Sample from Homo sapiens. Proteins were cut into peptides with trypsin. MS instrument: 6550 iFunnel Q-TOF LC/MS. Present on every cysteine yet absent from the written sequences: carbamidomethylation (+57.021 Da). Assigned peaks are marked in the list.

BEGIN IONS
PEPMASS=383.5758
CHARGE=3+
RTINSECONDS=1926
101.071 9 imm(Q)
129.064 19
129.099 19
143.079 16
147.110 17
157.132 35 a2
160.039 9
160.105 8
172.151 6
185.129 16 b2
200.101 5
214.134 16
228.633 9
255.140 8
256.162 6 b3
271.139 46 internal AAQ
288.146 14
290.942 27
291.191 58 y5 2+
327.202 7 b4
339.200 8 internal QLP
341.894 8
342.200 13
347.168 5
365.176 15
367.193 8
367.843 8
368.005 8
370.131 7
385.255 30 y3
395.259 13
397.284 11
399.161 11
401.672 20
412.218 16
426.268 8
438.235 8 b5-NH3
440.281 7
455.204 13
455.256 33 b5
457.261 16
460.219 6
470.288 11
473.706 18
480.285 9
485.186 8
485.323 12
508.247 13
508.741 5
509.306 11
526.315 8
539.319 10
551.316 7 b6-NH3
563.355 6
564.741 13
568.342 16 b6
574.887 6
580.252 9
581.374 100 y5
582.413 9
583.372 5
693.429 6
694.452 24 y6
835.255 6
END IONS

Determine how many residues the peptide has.
Residues: 11.

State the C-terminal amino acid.
Arginine, symbol R.

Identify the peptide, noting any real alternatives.
ALAAQLPVLPR
Estimated probability: 0.99
Other contenders: nothing close

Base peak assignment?
m/z 581.374 = y5; the last 5 residues (PVLPR), charge 1+.

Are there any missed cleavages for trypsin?
Zero.